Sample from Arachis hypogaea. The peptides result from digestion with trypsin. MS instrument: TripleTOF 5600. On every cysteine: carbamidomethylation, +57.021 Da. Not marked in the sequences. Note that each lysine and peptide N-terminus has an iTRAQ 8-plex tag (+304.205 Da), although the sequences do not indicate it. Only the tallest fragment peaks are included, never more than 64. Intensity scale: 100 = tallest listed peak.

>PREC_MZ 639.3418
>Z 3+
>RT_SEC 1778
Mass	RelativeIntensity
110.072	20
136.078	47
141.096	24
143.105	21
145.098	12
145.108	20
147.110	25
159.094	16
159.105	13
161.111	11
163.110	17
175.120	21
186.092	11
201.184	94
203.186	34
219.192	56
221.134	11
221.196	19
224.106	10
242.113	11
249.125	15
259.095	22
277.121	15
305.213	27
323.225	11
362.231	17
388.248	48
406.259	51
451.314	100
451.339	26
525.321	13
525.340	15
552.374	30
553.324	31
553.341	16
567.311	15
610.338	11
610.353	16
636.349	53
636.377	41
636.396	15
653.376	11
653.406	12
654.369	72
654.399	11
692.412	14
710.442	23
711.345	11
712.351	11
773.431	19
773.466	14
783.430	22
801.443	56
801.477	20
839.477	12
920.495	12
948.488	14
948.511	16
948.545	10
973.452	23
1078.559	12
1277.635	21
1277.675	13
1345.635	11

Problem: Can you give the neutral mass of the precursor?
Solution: 1915.004 Da, i.e. (m/z − 1.00728) × 3.

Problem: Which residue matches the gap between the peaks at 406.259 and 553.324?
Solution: The match is phenylalanine (F): gap 147.065, residue mass 147.068.

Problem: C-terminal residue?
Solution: K = lysine.

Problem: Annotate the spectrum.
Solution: y1 +K (451.314), y2 +T (552.374), y3 +T (653.406), y4 +G (710.442), y5 +E (839.477), b1 +T (406.259), b2 +F (553.324), b3 +T (654.369), b4 +F (801.443), b5 +F (948.511), y3-17 (636.396), y4-18 (692.412), b3-18 (636.377), b4-18 (783.430), a2 (525.340), tag ion (305.213)

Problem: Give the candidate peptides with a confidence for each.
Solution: TFTFFEEGTTK
ID confidence: almost certain, 99%

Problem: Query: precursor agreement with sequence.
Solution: The deviation from the calculated m/z of 639.3469 is -8.0 ppm.

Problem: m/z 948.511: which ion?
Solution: The peak at m/z 948.511 is b5: the first 5 residues (TFTFF), charge 1+.

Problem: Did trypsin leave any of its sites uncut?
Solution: Zero missed sites.

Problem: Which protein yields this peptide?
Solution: NAP1-related protein (Ahy_A04g017664, A0A445DBR4), residues 139 to 149.